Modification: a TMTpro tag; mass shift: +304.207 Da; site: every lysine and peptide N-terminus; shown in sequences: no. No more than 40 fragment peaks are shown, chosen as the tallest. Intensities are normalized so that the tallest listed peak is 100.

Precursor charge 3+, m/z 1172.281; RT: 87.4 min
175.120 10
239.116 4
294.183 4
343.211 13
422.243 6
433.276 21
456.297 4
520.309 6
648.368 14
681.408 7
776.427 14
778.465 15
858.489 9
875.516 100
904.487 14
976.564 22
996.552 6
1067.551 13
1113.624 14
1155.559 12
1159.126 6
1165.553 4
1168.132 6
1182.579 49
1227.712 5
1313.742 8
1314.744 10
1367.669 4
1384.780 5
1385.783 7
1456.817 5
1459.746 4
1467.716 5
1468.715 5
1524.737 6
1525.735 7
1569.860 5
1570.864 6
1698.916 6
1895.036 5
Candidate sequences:
* QSQQQYDPSTGPPVQNAASLHTPPPQLPAR (confidence 0.99)
Modified residues: only the fixed ones
Elemental formula: C147[13C]7H241N43[15N]2O49
Bonds covered: 20 of 29
Taxon: Mus musculus
Stretches of unproven order: P8-T10, P12-Q15, N16-A17, S19-L20, P25-Q26, P28-A29
Explained peaks:
175.120 10 y1
239.116 4 int(HT)
294.183 4 int(PPV)
343.211 13 y3
422.243 6 int(PPVQ)
433.276 21 b1
456.297 4 y4
520.309 6 b2
648.368 14 b3
681.408 7 y6
776.427 14 b4
778.465 15 y7
858.489 9 y8-NH3
875.516 100 y8
904.487 14 b5
976.564 22 y9
996.552 6 n/a
1067.551 13 b6
1113.624 14 y10
1155.559 12 n/a
1159.126 6 n/a
1165.553 4 b7-NH3
1168.132 6 n/a
1182.579 49 b7
1227.712 5 n/a
1313.742 8 y12
1314.744 10 y12 13C
1367.669 4 n/a
1384.780 5 y13
1385.783 7 y13 13C
1456.817 5 n/a
1459.746 4 n/a
1467.716 5 b10
1468.715 5 b10 13C
1524.737 6 b11
1525.735 7 b11 13C
1569.860 5 y15
1570.864 6 y15 13C
1698.916 6 n/a
1895.036 5 n/a

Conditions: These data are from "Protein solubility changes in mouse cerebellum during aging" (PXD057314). The sample material stems from Mus musculus. Sample conditions: run type: fraction series; material: cerebellum; fraction: 54. Enzyme used for proteolysis: trypsin. How were the spectra acquired? On Orbitrap Exploris 480, using HCD.